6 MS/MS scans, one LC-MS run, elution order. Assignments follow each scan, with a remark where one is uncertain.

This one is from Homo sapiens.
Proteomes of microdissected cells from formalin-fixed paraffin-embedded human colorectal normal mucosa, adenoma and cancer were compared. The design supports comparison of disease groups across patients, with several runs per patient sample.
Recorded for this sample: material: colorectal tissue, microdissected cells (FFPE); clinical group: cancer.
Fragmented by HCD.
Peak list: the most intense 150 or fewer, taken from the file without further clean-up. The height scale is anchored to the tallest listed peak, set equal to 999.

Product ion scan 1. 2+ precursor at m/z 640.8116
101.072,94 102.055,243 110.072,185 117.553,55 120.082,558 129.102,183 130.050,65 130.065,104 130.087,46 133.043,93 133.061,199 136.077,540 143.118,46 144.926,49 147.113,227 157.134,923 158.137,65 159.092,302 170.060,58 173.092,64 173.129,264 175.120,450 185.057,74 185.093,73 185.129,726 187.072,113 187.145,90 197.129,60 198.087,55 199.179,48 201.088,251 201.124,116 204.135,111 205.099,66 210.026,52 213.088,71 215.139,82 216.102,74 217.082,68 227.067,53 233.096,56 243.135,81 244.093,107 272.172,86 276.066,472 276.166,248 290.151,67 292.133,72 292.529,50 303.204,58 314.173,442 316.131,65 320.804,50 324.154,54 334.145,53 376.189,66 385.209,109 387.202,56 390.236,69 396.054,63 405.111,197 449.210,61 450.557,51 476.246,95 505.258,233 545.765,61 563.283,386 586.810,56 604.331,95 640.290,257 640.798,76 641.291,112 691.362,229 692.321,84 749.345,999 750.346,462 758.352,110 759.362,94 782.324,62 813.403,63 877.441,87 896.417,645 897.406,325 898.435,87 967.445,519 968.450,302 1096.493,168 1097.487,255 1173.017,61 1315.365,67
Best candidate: ALEAFGESAETR, 99%
Modifications: none | Matched intensity: 53% | Observed mass: 1279.609 Da
Interpreted peaks: [(102.055, "E immonium"), (120.082, "F immonium"), (157.134, "a2"), (158.137, "a2 M+1"), (173.092, "internal EA-CO"), (175.120, "y1"), (185.129, "b2"), (187.072, "internal GE"), (201.088, "internal EA"), (205.099, "internal FG"), (215.139, "internal LE-CO"), (217.082, "internal ES"), (243.135, "internal LE"), (276.166, "y2"), (314.173, "b3"), (385.209, "b4"), (387.202, "y3-H2O"), (476.246, "y4"), (563.283, "y5"), (692.321, "y6"), (749.345, "y7"), (750.346, "y7 M+1"), (896.417, "y8"), (967.445, "y9"), (968.450, "y9 M+1"), (1096.493, "y10")]

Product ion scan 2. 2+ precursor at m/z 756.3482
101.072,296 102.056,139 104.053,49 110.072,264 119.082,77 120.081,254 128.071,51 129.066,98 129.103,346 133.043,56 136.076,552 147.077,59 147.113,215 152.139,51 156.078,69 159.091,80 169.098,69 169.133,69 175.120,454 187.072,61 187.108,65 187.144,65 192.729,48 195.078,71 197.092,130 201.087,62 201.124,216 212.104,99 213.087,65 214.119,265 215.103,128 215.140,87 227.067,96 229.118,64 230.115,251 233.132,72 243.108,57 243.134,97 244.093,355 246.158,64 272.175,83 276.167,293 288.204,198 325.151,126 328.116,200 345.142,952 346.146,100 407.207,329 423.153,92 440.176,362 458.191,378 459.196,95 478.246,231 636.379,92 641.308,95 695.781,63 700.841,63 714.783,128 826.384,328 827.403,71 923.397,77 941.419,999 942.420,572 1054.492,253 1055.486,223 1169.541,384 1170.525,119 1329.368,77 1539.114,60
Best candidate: (carb)-Q(deam)VADIDGQYAMTR, 95%
Modifications: carbamylation on the N-terminus and deamidation on Q1 | Matched intensity: 49% | Observed mass: 1510.682 Da
Interpreted peaks: [(101.072, "Q immonium"), (104.053, "M immonium"), (136.076, "Y immonium"), (175.120, "y1"), (187.072, "internal AD"), (201.124, "internal DI-CO"), (229.118, "internal DI"), (276.167, "y2"), (325.151, "b3-H2O"), (407.207, "y3"), (440.176, "b4-H2O"), (458.191, "b4"), (459.196, "b4 M+1"), (478.246, "y4"), (641.308, "y5"), (826.384, "y7"), (923.397, "y8-H2O"), (941.419, "y8"), (942.420, "y8 M+1"), (1054.492, "y9"), (1169.541, "y10")]

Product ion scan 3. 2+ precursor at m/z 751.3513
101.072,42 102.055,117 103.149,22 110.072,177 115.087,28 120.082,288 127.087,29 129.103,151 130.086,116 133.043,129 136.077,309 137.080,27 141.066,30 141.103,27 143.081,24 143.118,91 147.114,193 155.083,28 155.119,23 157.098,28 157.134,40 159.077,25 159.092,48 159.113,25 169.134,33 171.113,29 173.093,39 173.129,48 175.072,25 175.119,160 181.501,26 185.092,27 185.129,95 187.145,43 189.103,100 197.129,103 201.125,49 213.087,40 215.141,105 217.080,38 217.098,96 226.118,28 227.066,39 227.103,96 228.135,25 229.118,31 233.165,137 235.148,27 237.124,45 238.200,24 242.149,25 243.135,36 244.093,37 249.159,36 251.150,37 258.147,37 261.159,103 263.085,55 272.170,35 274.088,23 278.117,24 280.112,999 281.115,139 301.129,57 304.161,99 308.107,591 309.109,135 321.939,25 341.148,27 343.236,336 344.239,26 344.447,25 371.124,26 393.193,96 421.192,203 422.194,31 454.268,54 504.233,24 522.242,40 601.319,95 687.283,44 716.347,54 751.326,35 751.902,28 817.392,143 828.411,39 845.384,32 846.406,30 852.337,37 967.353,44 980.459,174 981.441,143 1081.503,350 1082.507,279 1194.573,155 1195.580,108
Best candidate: C(cam)FITYTDEEPVK, 99%
Modifications: carbamidomethylation on C1 | Matched intensity: 69% | Observed mass: 1500.688 Da
Interpreted peaks: [(102.055, "E immonium"), (120.082, "F immonium"), (129.103, "y1-H2O"), (130.086, "y1-NH3"), (133.043, "a1"), (136.077, "Y immonium"), (137.080, "Y immonium M+1"), (147.114, "y1"), (169.134, "internal PV-CO"), (187.145, "internal IT-CO"), (197.129, "internal PV"), (215.141, "internal IT"), (217.080, "internal TD"), (227.103, "internal EP"), (233.165, "internal FI-CO"), (261.159, "internal FI"), (280.112, "a2"), (281.115, "a2 M+1"), (308.107, "b2"), (309.109, "b2 M+1"), (343.236, "y3"), (344.239, "y3 M+1"), (393.193, "a3"), (421.192, "b3"), (422.194, "b3 M+1"), (454.268, "y4-H2O"), (504.233, "b4-H2O"), (522.242, "b4"), (601.319, "y5"), (716.347, "y6"), (817.392, "y7"), (980.459, "y8"), (1081.503, "y9"), (1082.507, "y9 M+1"), (1194.573, "y10"), (1195.580, "y10 M+1")]

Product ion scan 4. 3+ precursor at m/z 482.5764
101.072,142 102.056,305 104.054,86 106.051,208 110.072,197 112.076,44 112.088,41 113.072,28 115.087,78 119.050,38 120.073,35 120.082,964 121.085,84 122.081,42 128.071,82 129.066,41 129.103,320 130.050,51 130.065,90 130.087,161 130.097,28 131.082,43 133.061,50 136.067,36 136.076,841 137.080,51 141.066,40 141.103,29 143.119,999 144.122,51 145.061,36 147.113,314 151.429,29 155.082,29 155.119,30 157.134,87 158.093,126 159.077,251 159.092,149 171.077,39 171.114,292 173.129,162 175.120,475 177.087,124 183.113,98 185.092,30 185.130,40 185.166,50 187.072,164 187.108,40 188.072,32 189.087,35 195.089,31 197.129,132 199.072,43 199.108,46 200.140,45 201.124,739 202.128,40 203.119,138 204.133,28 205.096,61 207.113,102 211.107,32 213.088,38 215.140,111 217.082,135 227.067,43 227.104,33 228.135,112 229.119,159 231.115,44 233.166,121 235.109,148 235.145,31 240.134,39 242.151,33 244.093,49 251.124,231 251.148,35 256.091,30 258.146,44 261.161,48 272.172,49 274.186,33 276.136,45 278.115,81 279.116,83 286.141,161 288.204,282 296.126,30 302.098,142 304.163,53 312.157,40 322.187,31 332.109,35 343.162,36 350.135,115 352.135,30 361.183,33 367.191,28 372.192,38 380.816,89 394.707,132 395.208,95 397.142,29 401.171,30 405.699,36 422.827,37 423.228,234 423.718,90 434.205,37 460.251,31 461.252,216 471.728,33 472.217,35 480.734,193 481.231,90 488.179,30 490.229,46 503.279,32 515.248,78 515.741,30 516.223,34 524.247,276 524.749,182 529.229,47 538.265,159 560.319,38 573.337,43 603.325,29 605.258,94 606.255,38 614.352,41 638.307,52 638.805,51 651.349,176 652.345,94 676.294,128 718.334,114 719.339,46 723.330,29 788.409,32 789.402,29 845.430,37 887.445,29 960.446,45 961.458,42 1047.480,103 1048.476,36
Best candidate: GLDLSN(deam)GHLDTFR, 99%
Modifications: deamidation on N6 | Matched intensity: 35% | Observed mass: 1444.707 Da
Interpreted peaks: [(110.072, "H immonium"), (112.088, "R-NH3 immonium"), (120.082, "F immonium"), (121.085, "F immonium M+1"), (143.119, "a2"), (144.122, "a2 M+1"), (158.093, "y1-NH3"), (171.114, "b2"), (175.120, "y1"), (203.119, "y3-H2O 2+"), (258.146, "a3"), (286.141, "b3"), (322.187, "y2"), (394.707, "y6 2+"), (395.208, "y6 2+ M+1"), (471.728, "y8-H2O 2+"), (472.217, "y8-NH3 2+"), (480.734, "y8 2+"), (481.231, "y8 2+ M+1"), (515.248, "y9-H2O 2+"), (515.741, "y9-NH3 2+"), (524.247, "y9 2+"), (524.749, "y9 2+ M+1"), (538.265, "y4"), (638.307, "y11 2+"), (638.805, "y11 2+ M+1"), (651.349, "y5"), (788.409, "y6"), (845.430, "y7"), (960.446, "y8"), (961.458, "y8 M+1"), (1047.480, "y9"), (1048.476, "y9 M+1")]

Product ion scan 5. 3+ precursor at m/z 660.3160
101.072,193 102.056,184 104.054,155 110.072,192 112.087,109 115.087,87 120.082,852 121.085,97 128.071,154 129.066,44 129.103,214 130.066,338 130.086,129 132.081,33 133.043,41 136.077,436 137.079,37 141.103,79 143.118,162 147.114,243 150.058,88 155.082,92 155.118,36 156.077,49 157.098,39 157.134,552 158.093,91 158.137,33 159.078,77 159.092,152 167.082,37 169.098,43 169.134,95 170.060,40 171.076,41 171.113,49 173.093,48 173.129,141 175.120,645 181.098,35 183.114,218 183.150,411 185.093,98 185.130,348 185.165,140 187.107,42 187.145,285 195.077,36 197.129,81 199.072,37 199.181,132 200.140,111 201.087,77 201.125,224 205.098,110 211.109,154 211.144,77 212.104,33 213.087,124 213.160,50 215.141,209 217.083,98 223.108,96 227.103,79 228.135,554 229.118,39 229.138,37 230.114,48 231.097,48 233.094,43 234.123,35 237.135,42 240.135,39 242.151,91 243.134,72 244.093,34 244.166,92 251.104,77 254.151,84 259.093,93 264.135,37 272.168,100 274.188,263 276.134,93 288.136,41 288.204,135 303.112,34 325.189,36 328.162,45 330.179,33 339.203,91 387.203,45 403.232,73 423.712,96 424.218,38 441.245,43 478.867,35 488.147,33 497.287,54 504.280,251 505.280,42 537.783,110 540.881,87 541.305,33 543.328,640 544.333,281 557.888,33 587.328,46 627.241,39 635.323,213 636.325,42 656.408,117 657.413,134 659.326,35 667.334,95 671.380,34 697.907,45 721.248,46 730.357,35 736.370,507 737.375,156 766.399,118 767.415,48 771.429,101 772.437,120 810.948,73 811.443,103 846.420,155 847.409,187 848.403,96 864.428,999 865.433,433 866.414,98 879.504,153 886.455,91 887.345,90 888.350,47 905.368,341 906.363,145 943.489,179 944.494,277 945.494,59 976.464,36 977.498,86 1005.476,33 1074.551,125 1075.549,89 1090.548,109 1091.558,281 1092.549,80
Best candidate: ALSENSGMN(deam)PIQTMTEVR, 50%; ALSEN(deam)SGMNPIQTMTEVR, 50%
Too few site-determining ions to place the modification firmly.
Observed mass: 1977.926 Da
Interpreted peaks under the best match: [(101.072, "Q immonium"), (102.056, "E immonium"), (104.054, "M immonium"), (112.087, "R-NH3 immonium"), (157.134, "a2"), (158.093, "y1-NH3"), (158.137, "a2 M+1"), (175.120, "y1"), (185.130, "b2"), (244.166, "a3"), (254.151, "b3-H2O"), (274.188, "y2"), (339.203, "internal PIQ"), (403.232, "y3"), (423.712, "y7-H2O 2+"), (424.218, "y7-H2O 2+ M+1"), (504.280, "y4"), (505.280, "y4 M+1"), (537.783, "y9 2+"), (635.323, "y5"), (636.325, "y5 M+1"), (736.370, "y6"), (737.375, "y6 M+1"), (846.420, "y7-H2O"), (847.409, "y7-NH3"), (864.428, "y7"), (865.433, "y7 M+1"), (905.368, "b9"), (906.363, "b9 M+1")]

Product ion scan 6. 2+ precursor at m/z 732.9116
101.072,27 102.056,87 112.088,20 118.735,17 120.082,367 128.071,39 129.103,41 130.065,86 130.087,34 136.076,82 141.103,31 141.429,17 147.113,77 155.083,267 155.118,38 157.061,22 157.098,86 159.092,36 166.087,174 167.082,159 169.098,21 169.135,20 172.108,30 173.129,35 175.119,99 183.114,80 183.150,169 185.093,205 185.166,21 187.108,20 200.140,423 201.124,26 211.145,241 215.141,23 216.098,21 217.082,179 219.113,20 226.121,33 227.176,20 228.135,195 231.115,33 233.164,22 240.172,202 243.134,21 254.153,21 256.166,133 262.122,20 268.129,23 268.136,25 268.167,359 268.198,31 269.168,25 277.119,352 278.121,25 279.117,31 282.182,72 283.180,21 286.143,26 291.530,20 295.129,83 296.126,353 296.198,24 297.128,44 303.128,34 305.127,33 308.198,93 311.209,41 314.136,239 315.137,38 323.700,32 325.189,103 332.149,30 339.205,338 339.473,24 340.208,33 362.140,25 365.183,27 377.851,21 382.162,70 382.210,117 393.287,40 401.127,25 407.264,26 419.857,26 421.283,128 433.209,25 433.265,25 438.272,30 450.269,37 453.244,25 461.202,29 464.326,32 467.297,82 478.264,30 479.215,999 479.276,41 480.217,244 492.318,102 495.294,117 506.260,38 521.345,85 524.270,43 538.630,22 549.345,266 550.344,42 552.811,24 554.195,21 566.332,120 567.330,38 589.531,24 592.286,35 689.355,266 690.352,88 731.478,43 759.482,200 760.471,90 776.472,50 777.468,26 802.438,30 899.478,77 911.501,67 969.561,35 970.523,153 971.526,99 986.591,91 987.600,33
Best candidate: NLPGIAPLPLPSEF, 99%
Modifications: none | Matched intensity: 58% | Observed mass: 1463.809 Da
Interpreted peaks: [(102.056, "E immonium"), (120.082, "F immonium"), (166.087, "y1"), (200.140, "a2"), (228.135, "b2"), (268.167, "internal LPG"), (269.168, "internal LPG M+1"), (277.119, "y2-H2O"), (278.121, "y2-H2O M+1"), (282.182, "internal IAP"), (295.129, "y2"), (296.126, "internal PSE-H2O"), (297.128, "internal PSE-H2O M+1"), (308.198, "internal PLP"), (314.136, "internal PSE"), (315.137, "internal PSE M+1"), (325.189, "b3"), (339.205, "internal PGIA"), (340.208, "internal PGIA M+1"), (365.183, "b4-NH3"), (382.162, "y3"), (382.210, "b4"), (421.283, "internal PLPL"), (461.202, "y4-H2O"), (467.297, "a5"), (478.264, "b5-NH3"), (479.215, "y4"), (480.217, "y4 M+1"), (495.294, "b5"), (524.270, "internal PLPSE"), (549.345, "internal PGIAPL"), (550.344, "internal PGIAPL M+1"), (566.332, "b6"), (567.330, "b6 M+1"), (689.355, "y6"), (776.472, "b8"), (802.438, "y7"), (899.478, "y8"), (970.523, "y9"), (971.526, "y9 M+1")]